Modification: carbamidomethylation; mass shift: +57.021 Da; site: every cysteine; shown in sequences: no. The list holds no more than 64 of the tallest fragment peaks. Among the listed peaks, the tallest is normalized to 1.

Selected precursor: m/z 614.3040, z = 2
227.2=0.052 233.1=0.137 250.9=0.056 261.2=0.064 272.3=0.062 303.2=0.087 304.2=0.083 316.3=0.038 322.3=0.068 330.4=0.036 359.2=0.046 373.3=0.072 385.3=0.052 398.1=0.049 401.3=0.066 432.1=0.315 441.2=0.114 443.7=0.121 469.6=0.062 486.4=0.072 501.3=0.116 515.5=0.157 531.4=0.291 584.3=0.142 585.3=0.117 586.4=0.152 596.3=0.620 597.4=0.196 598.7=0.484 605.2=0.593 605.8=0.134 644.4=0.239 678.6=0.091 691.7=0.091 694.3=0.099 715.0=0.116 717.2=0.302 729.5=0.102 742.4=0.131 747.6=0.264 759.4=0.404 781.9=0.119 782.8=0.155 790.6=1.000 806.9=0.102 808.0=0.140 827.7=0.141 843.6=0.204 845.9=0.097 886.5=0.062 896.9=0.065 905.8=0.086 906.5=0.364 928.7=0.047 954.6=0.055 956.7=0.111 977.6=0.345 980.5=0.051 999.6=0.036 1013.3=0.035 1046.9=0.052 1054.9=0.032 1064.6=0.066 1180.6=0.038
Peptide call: YSAFDLVEQR
Assignment confidence: near certain
Alternatives: -
Modifications: none
Calculated monoisotopic mass: 1226.5932 Da
Explained intensity: 33%
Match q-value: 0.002
Protein: Small ribosomal subunit protein uS7 (rpsG, A6QEJ8)
Residues: 44-53
Species: Staphylococcus aureus
Peptide ends: one end was not made by the enzyme
Peaks accounted for: 605.2 [precursor-H2O++]; 759.4 [y6+]; 906.5 [y7+]; 977.6 [y8+]; 432.1 [y3+]; 531.4 [y4+]; 644.4 [y5+]; 584.3 [b5+]; 233.1 [b2-H2O+]; 742.4 [y6-NH3+]; 441.2 [a4+]; 303.2 [y2+]; 322.3 [b3+]; 1064.6 [y9+]

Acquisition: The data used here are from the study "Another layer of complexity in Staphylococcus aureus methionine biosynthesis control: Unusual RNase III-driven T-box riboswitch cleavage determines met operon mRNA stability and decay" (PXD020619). Source species: Staphylococcus aureus subsp. aureus str. Newman. Sample conditions: strain: Newman; material: cells; medium: chemically defined medium without methionine; treatment: methionine addition after methionine deprivation; dose: 10 mM methionine. Digested with trypsin. Low-resolution MS/MS; allow 0.5 m/z on fragment masses.